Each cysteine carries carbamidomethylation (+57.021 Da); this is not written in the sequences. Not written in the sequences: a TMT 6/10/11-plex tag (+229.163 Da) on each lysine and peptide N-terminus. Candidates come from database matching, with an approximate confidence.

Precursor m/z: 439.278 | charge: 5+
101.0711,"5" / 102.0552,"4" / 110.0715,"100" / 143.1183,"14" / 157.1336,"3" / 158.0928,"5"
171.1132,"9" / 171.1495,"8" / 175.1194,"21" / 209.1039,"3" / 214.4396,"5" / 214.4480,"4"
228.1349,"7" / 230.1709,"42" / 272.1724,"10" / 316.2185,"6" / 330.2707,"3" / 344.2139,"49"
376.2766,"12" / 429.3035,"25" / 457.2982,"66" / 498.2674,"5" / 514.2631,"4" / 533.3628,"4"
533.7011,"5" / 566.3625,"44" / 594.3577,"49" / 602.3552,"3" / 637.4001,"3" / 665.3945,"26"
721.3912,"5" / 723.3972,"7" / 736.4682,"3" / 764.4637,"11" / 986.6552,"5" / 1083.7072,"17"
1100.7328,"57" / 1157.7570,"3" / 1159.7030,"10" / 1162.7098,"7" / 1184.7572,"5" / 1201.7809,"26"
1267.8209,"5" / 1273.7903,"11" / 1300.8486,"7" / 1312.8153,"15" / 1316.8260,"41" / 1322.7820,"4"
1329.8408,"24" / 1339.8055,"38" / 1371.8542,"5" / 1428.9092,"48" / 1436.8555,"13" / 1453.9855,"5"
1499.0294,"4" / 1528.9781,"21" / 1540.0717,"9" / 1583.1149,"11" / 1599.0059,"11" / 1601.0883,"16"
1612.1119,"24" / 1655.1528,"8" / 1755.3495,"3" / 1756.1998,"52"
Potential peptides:
1) NLHAVVQTPGGKKR: 99%
Elemental formula: C89[13C]12H173N26[15N]3O24
Theoretical neutral mass: 2191.3522 Da
Cleavages seen: 9 of 13
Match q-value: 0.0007
Protein match: Centrosomal protein of 135 kDa (CEP135, Q66GS9)
Location: 149-162
Taxon: Homo sapiens
Neutral mass: 2191.354 Da
Fragment ions:
101.0711,"5" <Q immonium> / 102.0552,"4" <none> / 110.0715,"100" <H immonium> / 143.1183,"14" <internal AV-CO> / 157.1336,"3" <none> / 158.0928,"5" <y1-NH3>
171.1132,"9" <internal AV> / 171.1495,"8" <none> / 175.1194,"21" <y1> / 209.1039,"3" <internal HA> / 214.4396,"5" <none> / 214.4480,"4" <none>
228.1349,"7" <internal VQ> / 230.1709,"42" <cleaved tag> / 272.1724,"10" <none> / 316.2185,"6" <none> / 330.2707,"3" <none> / 344.2139,"49" <b1>
376.2766,"12" <none> / 429.3035,"25" <a2> / 457.2982,"66" <b2> / 498.2674,"5" <none> / 514.2631,"4" <none> / 533.3628,"4" <none>
533.7011,"5" <none> / 566.3625,"44" <a3> / 594.3577,"49" <b3> / 602.3552,"3" <none> / 637.4001,"3" <a4> / 665.3945,"26" <b4>
721.3912,"5" <none> / 723.3972,"7" <none> / 736.4682,"3" <a5> / 764.4637,"11" <b5> / 986.6552,"5" <y5-NH3> / 1083.7072,"17" <y6-NH3>
1100.7328,"57" <y6> / 1157.7570,"3" <none> / 1159.7030,"10" <none> / 1162.7098,"7" <none> / 1184.7572,"5" <y7-NH3> / 1201.7809,"26" <y7>
1267.8209,"5" <none> / 1273.7903,"11" <none> / 1300.8486,"7" <none> / 1312.8153,"15" <y8-NH3> / 1316.8260,"41" <none> / 1322.7820,"4" <none>
1329.8408,"24" <y8> / 1339.8055,"38" <none> / 1371.8542,"5" <none> / 1428.9092,"48" <y9> / 1436.8555,"13" <none> / 1453.9855,"5" <none>
1499.0294,"4" <none> / 1528.9781,"21" <none> / 1540.0717,"9" <none> / 1583.1149,"11" <none> / 1599.0059,"11" <y11> / 1601.0883,"16" <none>
1612.1119,"24" <none> / 1655.1528,"8" <none> / 1755.3495,"3" <none> / 1756.1998,"52" <none>

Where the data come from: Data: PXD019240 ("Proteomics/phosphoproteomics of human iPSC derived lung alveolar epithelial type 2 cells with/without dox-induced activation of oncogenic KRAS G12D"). This one is from Homo sapiens. Sample conditions: strain: iPSC line with NKX2-1 GFP and SFTPC tdTomato reporters; material: iPSC-derived alveolar epithelial type 2 cells; genotype: doxycycline-inducible KRAS G12D in AAVS1; extract: whole proteome; tmt mix: doxycycline vs vehicle. The proteins were cleaved with trypsin. Instrument = Q Exactive HF-X. The software merged each recognised isotope cluster into one peak at charge 1.